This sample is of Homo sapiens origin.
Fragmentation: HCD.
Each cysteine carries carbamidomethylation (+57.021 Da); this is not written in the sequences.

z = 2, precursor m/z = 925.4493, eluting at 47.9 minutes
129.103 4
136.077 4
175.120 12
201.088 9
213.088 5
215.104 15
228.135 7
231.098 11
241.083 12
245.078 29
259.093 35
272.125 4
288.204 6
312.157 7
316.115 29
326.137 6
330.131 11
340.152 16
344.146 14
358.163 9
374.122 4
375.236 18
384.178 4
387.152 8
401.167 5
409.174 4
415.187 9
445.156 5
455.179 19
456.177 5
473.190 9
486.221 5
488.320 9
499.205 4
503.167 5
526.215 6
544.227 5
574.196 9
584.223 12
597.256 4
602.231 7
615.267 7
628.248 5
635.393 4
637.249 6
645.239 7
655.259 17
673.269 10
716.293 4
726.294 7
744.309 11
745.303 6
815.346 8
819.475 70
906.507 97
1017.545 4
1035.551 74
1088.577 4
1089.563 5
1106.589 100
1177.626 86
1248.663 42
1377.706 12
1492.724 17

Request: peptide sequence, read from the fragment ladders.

Precursor: m/z 925.4493; charge: 2+; neutral mass: 1848.884 Da.

Stepping through the y ions from the C-terminus, beginning from water plus a proton (19.018):
y1 175.120: +156.102 = R
y2 288.204: +113.084 = L/I
y3 375.236: +87.032 = S
y4 488.320: +113.084 = L/I
y5 635.393: +147.073 = F
y7 819.475: +184.082 = a gap consistent with P + S
y8 906.507: +87.032 = S
y9 1035.551: +129.044 = E
y10 1106.589: +71.038 = A
y11 1177.626: +71.037 = A
y12 1248.663: +71.037 = A
y13 1377.706: +129.043 = E
y14 1492.724: +115.018 = D
Taking the last y ion from MH+ leaves 357.17 = residues not identified by this step

b ladder as read from the N-terminus, with a proton (1.007) as the base:
b2 259.093: +258.086 = tentatively E + E
b3 358.163: +99.070 = V
b4 473.190: +115.027 = D
b5 602.231: +129.041 = E
b6 673.269: +71.038 = A
b7 744.309: +71.040 = A
b8 815.346: +71.037 = A

These singly charged ions give only part of the sequence: [258.086 Da]VDEAAAES[184.082 Da]FLSLR. L = Leu or Ile.

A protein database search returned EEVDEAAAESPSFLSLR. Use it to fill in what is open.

EE weighs 258.085, for the gap of 258.086.
PS weighs 184.085, for the gap of 184.082.
The peptide's calculated mass is 1848.874 Da.

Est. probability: 0.99
Fragment annotation: 175.12 y1; 201.09 internal-EA; 215.10 internal-VD; 231.10 a2; 241.08 b2-H2O; 245.08 internal-DE; 259.09 b2; 272.13 internal-EAA; 288.20 y2; 316.12 internal-DEA; 326.14 internal-EVD-H2O; 340.15 b3-H2O; 344.15 internal-EVD; 358.16 b3; 375.24 y3; 387.15 internal-DEAA; 401.17 internal-ESPS; 415.19 internal-VDEA; 455.18 b4-H2O; 473.19 b4; 488.32 y4; 584.22 b5-H2O; 602.23 b5; 635.39 y5; 655.26 b6-H2O; 673.27 b6; 726.29 b7-H2O; 744.31 b7; 815.35 b8; 819.48 y7; 906.51 y8; 1017.55 y9-H2O; 1035.55 y9; 1088.58 y10-H2O; 1089.56 y10-NH3; 1106.59 y10; 1177.63 y11; 1248.66 y12; 1377.71 y13; 1492.72 y14